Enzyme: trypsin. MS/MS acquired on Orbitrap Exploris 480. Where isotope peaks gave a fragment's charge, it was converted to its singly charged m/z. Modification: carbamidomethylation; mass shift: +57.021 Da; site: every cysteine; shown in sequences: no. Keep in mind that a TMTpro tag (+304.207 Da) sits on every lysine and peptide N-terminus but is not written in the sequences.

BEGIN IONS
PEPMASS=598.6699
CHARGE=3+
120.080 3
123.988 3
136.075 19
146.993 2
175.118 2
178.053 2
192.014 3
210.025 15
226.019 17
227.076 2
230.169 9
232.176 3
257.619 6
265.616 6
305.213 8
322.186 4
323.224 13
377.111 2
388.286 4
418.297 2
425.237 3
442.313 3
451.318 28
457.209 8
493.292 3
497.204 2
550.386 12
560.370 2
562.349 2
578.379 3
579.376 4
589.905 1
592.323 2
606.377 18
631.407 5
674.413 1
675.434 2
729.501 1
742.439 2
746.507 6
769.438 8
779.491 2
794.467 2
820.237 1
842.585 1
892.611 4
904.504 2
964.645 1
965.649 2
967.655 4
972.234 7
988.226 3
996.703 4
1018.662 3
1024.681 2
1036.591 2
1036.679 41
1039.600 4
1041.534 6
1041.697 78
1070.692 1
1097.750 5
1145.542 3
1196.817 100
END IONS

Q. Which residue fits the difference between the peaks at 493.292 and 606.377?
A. A gap of 113.085 fits leucine or isoleucine (L/I), residue mass 113.084.

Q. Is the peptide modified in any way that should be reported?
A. No, none.

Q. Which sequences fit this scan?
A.
* STLYCTDVVK (prob. 0.99)

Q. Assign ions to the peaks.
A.
m/z 451.318: y1
m/z 136.075: imm(Y)
m/z 606.377: b3
m/z 550.386: y2
m/z 305.213: whole tag
m/z 769.438: b4
m/z 493.292: b2
m/z 1145.542: b7
m/z 578.379: a3